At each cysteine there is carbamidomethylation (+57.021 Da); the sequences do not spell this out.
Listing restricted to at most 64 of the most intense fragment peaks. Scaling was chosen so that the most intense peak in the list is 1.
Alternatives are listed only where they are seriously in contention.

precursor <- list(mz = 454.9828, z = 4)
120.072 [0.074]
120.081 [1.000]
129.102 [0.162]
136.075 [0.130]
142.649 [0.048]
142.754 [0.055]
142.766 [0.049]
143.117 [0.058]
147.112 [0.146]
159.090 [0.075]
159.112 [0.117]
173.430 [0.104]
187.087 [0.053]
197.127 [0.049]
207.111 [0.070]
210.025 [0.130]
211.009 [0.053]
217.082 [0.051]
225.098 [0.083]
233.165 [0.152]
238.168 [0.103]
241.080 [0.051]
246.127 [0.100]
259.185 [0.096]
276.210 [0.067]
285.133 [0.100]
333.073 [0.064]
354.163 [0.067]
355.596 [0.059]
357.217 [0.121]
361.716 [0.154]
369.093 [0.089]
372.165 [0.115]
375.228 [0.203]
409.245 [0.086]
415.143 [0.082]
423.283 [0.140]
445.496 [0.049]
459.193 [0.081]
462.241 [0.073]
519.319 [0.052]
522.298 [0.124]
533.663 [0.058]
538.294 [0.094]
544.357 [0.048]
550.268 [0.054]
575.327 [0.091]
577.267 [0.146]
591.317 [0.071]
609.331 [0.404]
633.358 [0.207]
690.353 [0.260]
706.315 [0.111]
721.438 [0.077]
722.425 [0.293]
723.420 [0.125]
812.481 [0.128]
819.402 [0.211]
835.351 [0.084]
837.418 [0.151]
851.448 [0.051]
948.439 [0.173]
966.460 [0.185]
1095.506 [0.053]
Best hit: FLR(+6.02)PSDDEELSFHSK(+4.03)
Certainty: secure
Competing matches: n/a
Elemental formula: C74[13C]6H115[2H]4N21O27; Monoisotopic mass: 1815.9037 Da; Explained intensity: 51%; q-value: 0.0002; Protein's organism: Homo sapiens; Observed mass: 1815.902 Da; Order taken from the database: F1-R3, P4-D7, S14-K15
Peaks accounted for: 120.081 = F immonium | 225.098 = int(HS) | 233.165 = a2 | 238.168 = y2 | 285.133 = int(FH) | 357.217 = y3-H2O | 361.716 = y6++ | 372.165 = int(SFH) | 375.228 = y3 | 423.283 = b3 | 462.241 = int(R(+6.02)PSD) | 522.298 = y4 | 591.317 = y5-H2O | 609.331 = y5 | 722.425 = y6 | 819.402 = b7-H2O | 837.418 = b7 | 851.448 = y7 | 948.439 = b8-H2O | 966.460 = b8 | 1095.506 = b9

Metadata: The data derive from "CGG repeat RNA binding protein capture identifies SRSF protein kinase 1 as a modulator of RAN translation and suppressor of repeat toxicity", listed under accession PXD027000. Derived from Homo sapiens. Sample conditions: strain: HEK293T; material: cells; extract: FLAG pull-down of PP7-tagged RNA. Protein digestion was performed with trypsin. MS/MS on Orbitrap Fusion, fragmentation by HCD.